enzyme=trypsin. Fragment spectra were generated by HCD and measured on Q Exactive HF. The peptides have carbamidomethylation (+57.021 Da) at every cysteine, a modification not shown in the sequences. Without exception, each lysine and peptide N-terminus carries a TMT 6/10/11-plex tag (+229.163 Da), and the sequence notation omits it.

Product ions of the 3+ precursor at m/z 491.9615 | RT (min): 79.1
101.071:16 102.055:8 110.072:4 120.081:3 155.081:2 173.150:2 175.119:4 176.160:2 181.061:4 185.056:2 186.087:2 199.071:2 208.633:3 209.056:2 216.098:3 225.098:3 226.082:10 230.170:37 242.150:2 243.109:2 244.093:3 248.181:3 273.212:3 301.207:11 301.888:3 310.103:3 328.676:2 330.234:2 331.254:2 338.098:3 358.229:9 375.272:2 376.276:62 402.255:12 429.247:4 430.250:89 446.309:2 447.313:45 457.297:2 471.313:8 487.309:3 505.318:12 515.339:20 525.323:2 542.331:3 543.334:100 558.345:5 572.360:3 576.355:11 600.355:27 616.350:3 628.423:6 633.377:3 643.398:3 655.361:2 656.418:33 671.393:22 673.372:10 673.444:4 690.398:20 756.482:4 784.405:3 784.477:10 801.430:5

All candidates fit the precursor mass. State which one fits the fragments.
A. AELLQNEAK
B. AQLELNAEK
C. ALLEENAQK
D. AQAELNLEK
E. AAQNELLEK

A, that is, AELLQNEAK.

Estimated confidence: confident, 99%
Fragment annotation: 101.07 -> imm. Q, 102.06 -> imm. E, 216.10 -> internal-NE-CO, 226.08 -> internal-NE-H2O, 230.17 -> intact tag, 242.15 -> internal-LQ, 243.11 -> internal-QN, 244.09 -> internal-NE, 273.21 -> a1, 301.21 -> b1, 376.28 -> y1, 402.26 -> a2, 430.25 -> b2, 447.31 -> y2, 515.34 -> a3, 525.32 -> b3-H2O, 543.33 -> b3, 558.35 -> y3-H2O, 576.36 -> y3, 628.42 -> a4, 656.42 -> b4, 673.37 -> y4-NH3, 690.40 -> y4, 756.48 -> a5, 784.48 -> b5, 801.43 -> y5-NH3